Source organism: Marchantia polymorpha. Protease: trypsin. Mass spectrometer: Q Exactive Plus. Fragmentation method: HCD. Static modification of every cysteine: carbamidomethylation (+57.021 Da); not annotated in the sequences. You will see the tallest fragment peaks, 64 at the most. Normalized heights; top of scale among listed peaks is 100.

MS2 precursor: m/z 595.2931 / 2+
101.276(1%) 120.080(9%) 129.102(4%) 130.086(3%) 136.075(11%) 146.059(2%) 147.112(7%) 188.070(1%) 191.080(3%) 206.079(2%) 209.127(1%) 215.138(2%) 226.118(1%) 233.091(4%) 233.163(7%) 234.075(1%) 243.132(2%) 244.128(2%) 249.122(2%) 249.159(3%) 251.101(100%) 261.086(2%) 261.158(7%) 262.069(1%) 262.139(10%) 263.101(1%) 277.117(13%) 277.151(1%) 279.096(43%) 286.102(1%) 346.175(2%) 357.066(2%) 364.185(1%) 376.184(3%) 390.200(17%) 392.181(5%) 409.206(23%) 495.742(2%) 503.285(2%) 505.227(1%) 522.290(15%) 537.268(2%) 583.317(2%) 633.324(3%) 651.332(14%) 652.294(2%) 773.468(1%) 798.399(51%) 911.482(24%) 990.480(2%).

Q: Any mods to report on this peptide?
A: No modification to report.

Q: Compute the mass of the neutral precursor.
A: The expression (m/z − 1.00728) × 2 evaluates to 1188.572 Da.

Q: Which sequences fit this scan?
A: DYIFEIFDK 99%

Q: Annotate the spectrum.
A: [(120.080, "F immonium"), (129.102, "y1-H2O"), (130.086, "y1-NH3"), (136.075, "Y immonium"), (147.112, "y1"), (215.138, "internal EI-CO"), (233.163, "internal IF-CO"), (243.132, "internal EI"), (244.128, "y2-H2O"), (249.122, "internal FE-CO"), (249.159, "internal YI-CO"), (251.101, "a2"), (261.086, "b2-H2O"), (261.158, "internal IF"), (262.139, "y2"), (263.101, "internal FD"), (277.117, "internal FE"), (277.151, "internal YI"), (279.096, "b2"), (364.185, "a3"), (376.184, "internal IFD"), (390.200, "internal IFE"), (392.181, "b3"), (409.206, "y3"), (503.285, "internal IFEI"), (505.227, "internal EIFD"), (522.290, "y4"), (537.268, "internal FEIF"), (633.324, "y5-H2O"), (651.332, "y5"), (798.399, "y6"), (911.482, "y7")]

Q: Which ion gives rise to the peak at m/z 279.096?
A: At m/z 279.096 the ion is b2, which denotes the first 2 residues (DY), charge 1+.

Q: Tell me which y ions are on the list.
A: y1, y2, y3, y4, y5, y6 and y7.

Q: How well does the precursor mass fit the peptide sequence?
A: Theory gives m/z 595.2924; the error is then +1.1 ppm.

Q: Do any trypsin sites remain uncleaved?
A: No missed cleavages.